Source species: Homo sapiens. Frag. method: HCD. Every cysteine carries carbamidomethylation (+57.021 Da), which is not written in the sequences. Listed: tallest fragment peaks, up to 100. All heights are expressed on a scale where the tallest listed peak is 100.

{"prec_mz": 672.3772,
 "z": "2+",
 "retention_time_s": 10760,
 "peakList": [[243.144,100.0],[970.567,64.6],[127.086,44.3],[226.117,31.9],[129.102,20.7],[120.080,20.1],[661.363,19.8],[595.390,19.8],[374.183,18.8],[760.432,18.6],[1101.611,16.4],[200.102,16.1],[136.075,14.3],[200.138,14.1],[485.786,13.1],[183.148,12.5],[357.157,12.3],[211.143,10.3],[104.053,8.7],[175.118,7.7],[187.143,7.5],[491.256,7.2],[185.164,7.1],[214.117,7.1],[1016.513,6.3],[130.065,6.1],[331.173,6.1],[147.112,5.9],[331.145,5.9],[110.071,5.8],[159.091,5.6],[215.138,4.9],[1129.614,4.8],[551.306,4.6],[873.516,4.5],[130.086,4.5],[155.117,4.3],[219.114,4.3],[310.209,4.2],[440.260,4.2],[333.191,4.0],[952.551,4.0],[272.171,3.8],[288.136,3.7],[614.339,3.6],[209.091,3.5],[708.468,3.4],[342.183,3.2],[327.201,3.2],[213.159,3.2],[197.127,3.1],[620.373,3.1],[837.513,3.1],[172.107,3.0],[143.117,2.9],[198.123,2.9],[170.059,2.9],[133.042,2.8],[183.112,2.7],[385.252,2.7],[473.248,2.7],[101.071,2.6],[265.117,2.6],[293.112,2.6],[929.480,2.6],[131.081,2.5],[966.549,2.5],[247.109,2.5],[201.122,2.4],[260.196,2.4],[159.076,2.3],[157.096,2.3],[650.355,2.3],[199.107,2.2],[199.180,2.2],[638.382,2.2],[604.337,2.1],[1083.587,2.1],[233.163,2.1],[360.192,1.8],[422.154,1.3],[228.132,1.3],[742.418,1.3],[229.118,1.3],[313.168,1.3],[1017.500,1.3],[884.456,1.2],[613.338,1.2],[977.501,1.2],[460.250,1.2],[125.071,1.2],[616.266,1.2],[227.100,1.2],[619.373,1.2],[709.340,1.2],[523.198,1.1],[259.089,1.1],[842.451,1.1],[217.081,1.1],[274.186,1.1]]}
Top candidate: (carb)-AKMPIVGLGTWK (98%)
Modifications: carbamylation on the N-terminus
Molecular formula: C62H102N16O15S
Theoretical neutral mass: 1342.7431 Da
Precursor error: -2.4 ppm
Matched intensity: 58%
Bonds covered: 9 of 11
Protein: Aldo-keto reductase family 1 member B10 (AKR1B10, O60218)
Location: 11-22
Precursor neutral mass: 1342.740 Da
Order not shown by the fragments: A1-K2, G9-T10
Peaks accounted for: imm(M) at 104.053 | y1-H2O+ at 129.102 | y1-NH3+ at 130.086 | int GT-CO at 131.081 | y1+ at 147.112 | int VG at 157.096 | int GT at 159.076 | imm(W) at 159.091 | int PI-CO at 183.148 | int IV-CO at 185.164 | int PI at 211.143 | int IV at 213.159 | b2-NH3+ at 226.117 | int GLG at 228.132 | b2+ at 243.144 | int PIV at 310.209 | int VGLG at 327.201 | y2+ at 333.191 | int MPI at 342.183 | b3-NH3+ at 357.157 | b3+ at 374.183 | y4-H2O+ at 473.248 | y9++ at 485.786 | y4+ at 491.256 | y10++ at 551.306 | y5+ at 604.337 | y6+ at 661.363 | y7-H2O+ at 742.418 | y7+ at 760.432 | y8+ at 873.516 | y9-H2O+ at 952.551 | y9+ at 970.567 | y10-H2O+ at 1083.587 | y10+ at 1101.611